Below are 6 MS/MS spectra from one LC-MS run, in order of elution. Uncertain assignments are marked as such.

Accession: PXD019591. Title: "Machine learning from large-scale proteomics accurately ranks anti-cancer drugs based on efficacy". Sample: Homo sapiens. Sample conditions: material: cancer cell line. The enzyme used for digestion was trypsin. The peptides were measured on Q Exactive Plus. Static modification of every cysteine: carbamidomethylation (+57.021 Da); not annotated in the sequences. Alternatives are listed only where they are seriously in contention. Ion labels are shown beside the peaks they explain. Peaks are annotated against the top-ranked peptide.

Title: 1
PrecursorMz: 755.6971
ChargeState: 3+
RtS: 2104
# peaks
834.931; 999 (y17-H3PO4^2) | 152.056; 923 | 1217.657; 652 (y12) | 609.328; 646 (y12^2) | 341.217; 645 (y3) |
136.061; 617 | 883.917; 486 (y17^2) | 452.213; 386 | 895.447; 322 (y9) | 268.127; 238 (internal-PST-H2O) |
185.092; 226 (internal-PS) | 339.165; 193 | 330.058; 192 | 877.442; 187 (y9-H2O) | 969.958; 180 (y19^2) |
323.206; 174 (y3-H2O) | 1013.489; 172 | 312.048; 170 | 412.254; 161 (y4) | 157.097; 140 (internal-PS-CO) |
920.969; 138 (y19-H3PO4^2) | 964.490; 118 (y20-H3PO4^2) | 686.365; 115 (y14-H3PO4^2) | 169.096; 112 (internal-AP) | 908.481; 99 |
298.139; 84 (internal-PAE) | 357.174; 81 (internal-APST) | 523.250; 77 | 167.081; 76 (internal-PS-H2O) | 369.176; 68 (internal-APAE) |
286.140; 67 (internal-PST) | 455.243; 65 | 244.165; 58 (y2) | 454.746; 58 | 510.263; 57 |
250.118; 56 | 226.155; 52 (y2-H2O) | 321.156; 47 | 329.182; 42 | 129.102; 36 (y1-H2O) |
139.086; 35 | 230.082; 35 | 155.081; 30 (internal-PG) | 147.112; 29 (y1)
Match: AAPSTAPAEAT(ph)PPKPGEAEAPPK
Confidence: strong

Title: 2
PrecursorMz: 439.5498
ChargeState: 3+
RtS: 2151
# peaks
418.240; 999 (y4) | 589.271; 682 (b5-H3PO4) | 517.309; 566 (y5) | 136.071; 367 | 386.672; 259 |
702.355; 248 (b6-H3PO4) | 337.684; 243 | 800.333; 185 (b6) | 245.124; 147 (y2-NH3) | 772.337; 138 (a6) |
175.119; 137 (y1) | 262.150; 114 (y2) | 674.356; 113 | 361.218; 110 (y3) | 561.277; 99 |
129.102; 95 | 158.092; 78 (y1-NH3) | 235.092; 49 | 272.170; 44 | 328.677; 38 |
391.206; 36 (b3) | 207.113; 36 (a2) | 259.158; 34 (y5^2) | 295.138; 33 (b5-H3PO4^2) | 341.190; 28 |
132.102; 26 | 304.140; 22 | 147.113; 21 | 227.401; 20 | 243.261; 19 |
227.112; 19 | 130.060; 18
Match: YARS(ph)EIVGVSR
Confidence: very strong

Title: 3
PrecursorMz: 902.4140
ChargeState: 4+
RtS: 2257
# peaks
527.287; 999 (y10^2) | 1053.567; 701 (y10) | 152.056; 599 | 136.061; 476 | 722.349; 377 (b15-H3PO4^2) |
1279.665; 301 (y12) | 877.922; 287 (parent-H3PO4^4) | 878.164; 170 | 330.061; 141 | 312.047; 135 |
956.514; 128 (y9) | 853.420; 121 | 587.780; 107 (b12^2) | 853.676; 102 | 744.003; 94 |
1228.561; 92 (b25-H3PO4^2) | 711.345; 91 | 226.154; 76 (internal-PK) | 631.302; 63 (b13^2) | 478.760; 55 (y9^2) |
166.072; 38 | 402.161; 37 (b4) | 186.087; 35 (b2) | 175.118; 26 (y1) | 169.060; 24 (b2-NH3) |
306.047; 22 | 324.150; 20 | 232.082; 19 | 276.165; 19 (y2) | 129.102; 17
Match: GQDTPKPAGQHGSLS(ph)PAAAHTAS(ph)PEPPTQSGPLTR
Confidence: moderate
Close rivals: GQDTPKPAGQHGSLS(ph)PAAAHT(ph)ASPEPPTQSGPLTR, very weak; GQDTPKPAGQHGS(ph)LSPAAAHTAS(ph)PEPPTQSGPLTR, very weak
The site of the modification is ambiguous.

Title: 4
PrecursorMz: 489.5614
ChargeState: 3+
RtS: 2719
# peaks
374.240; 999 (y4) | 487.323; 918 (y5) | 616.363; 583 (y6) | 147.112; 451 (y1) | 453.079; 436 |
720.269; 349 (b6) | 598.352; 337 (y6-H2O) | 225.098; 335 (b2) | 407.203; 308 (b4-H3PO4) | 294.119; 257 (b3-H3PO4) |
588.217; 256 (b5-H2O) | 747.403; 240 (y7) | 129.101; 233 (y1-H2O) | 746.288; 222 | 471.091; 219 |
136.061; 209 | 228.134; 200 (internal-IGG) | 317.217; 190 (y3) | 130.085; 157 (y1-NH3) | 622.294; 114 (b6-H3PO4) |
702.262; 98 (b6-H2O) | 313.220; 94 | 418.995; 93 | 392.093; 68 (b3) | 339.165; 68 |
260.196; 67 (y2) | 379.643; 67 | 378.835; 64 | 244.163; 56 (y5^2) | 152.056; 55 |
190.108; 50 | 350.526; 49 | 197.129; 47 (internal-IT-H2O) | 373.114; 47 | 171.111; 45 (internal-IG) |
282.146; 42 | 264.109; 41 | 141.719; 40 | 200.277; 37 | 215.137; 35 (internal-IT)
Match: SHS(ph)ITNMEIGGLK
Confidence: strong

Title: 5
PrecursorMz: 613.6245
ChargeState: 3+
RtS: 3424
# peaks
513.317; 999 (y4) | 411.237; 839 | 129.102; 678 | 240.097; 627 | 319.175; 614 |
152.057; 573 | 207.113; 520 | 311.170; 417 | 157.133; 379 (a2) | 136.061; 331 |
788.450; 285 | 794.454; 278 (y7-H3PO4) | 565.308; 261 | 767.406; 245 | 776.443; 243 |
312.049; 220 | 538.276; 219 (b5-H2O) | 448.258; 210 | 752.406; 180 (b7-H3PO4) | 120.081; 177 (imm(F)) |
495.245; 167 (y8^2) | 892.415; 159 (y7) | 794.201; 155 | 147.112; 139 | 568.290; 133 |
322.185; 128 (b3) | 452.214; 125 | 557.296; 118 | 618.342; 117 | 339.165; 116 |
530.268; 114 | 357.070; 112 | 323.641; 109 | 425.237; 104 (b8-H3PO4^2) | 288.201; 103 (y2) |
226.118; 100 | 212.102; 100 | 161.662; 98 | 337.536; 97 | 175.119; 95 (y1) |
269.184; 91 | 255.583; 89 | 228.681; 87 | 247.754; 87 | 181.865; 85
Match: ALHSFIT(ph)PPTT(ph)PQLR
Confidence: weak
Close rivals: ALHS(ph)FITPPTT(ph)PQLR, very weak; ALHSFIT(ph)PPT(ph)TPQLR, very weak; ALHS(ph)FITPPT(ph)TPQLR, very weak
The site of the modification is ambiguous.

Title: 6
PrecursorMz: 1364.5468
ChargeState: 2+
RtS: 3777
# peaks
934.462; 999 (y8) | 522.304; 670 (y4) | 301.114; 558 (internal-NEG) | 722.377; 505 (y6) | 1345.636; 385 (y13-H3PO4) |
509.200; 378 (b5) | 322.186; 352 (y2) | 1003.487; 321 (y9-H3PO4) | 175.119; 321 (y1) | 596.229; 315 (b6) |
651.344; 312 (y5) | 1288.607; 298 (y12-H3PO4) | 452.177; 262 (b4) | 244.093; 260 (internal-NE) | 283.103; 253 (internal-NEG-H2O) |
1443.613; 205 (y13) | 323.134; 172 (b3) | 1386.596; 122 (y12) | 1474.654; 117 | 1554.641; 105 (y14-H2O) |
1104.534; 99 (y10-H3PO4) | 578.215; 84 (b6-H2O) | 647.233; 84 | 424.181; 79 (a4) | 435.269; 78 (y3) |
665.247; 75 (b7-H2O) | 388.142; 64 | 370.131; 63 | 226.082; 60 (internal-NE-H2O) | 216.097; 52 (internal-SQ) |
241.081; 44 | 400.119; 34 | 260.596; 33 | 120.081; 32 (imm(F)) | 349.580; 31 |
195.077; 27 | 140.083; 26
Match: (pyro)-QPNEGSSSQEEEGPSTS(ph)PDAESLFR
Confidence: very strong